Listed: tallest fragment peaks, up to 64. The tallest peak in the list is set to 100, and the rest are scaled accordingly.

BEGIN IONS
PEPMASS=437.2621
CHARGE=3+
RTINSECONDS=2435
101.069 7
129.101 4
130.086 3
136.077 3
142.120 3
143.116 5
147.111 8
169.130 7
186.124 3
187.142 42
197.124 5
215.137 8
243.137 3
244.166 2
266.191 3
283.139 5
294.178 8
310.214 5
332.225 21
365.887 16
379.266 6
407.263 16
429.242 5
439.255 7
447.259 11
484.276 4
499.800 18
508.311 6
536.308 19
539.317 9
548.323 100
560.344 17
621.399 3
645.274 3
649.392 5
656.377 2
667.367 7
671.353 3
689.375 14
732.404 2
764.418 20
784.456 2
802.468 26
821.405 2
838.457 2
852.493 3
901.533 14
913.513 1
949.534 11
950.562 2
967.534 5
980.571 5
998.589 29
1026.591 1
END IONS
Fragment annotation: y1-H2O at 129.101, y1-NH3 at 130.086, y1 at 147.111, GK internal at 186.124, a2 at 187.142, b2 at 215.137, b3-H2O at 294.178, PVL internal at 310.214, y3 at 332.225, y10+++ at 365.887, LPPV internal at 407.263, y4-H2O at 429.242, PVLE internal at 439.255, y4 at 447.259, y9++ at 499.800, b5 at 508.311, PPVLE internal at 536.308, y10-H2O++ at 539.317, y10++ at 548.323, y5 at 560.344, b6 at 621.399, PPVLEL internal at 649.392, PVLELD internal at 667.367, y6 at 689.375, y7-H2O at 784.456, y7 at 802.468, y8 at 901.533, y9-H2O at 980.571, y9 at 998.589
Hits:
1. TLPPVLELDGKK	99%
Molecular formula: C60H104N14O18; Calculated mass: 1308.7653 Da; Precursor mass error: -0.6 ppm; Explained intensity: 79%; Bonds covered: 9 of 11; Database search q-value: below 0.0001; Order not shown by the fragments: T1-L2, G10-K11

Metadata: Taxon: Cyprinus carpio. Mucus solubilized in urea/thiourea/CHAPS lysis buffer, sonicated; 1D SDS-PAGE, silver staining, in-gel trypsin digestion; nano-LC on a 25 cm PepMap C18 column, TripleTOF 5600+ with IDA library runs and SWATH quantification. Conditions of this sample: material: skin mucus; treatment: non-exposed control; group: non-exposed control. Proteins were proteolysed with trypsin. MS/MS acquired on TripleTOF 5600.